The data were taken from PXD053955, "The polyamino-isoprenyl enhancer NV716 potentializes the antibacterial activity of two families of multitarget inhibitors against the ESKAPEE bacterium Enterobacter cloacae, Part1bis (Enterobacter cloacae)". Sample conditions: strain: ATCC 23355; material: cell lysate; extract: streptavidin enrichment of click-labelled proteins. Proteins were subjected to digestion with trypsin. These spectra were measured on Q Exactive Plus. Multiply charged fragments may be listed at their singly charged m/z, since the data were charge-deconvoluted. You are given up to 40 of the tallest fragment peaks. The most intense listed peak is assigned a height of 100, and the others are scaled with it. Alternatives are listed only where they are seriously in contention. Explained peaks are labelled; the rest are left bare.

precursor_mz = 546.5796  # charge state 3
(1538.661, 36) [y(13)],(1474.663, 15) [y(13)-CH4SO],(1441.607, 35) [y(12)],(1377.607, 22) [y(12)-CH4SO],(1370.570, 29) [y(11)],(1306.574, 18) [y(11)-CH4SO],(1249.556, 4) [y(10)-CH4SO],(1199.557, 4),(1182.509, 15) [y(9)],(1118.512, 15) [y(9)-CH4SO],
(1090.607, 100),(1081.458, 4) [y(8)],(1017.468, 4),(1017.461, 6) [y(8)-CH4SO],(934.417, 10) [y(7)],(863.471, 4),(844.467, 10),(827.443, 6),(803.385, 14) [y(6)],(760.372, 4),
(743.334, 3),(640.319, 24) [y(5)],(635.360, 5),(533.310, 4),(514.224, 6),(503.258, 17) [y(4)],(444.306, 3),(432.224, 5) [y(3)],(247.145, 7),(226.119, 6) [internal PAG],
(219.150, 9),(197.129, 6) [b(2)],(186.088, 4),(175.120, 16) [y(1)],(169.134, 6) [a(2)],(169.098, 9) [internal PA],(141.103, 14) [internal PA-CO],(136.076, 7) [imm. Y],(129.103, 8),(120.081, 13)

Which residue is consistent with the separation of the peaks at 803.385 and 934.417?
It works out to 131.032, which fits methionine (M) (residue mass 131.040).

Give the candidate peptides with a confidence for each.
VPAGMTM[Oxidation]MYHAQER 90%; else VPAGMTMM[Oxidation]YHAQER 10%
Localization is not certain.